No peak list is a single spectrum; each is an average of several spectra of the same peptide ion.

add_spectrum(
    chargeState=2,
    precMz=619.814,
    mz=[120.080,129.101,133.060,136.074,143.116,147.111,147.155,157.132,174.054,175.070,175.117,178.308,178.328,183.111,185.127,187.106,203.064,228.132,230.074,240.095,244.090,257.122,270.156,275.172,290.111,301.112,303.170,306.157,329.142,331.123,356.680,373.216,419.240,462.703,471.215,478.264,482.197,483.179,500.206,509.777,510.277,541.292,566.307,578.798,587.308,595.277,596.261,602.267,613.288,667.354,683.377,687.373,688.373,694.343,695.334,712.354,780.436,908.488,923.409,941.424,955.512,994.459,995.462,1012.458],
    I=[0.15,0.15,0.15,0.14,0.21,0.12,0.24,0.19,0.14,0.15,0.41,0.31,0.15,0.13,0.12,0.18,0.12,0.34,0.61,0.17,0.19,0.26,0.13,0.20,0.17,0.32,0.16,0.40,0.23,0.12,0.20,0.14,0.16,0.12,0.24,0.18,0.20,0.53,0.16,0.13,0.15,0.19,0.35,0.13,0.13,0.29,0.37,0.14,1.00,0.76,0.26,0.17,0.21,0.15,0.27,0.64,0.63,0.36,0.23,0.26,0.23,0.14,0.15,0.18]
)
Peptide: SDQQLTFLMR (confidence 0.99)
PTMs: none
Calculated monoisotopic mass: 1237.6125 Da
Share of listed intensity explained: 25%
Cleavages seen: 8 of 9
From protein: Aminopeptidase N (pepN, P04825)
Location: 547-556
Identified fragments: y1 175.117; y2 306.157; y3 419.240; y4 566.307; y5 667.354; y6 780.436; y7 908.488; b2 203.064; b3 331.123; y8-18^2 509.777; a2 175.070; immonium F 120.080; y8-18^2 isotope 510.277

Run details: Sample organism: Escherichia coli. Peptides were fragmented with HCD.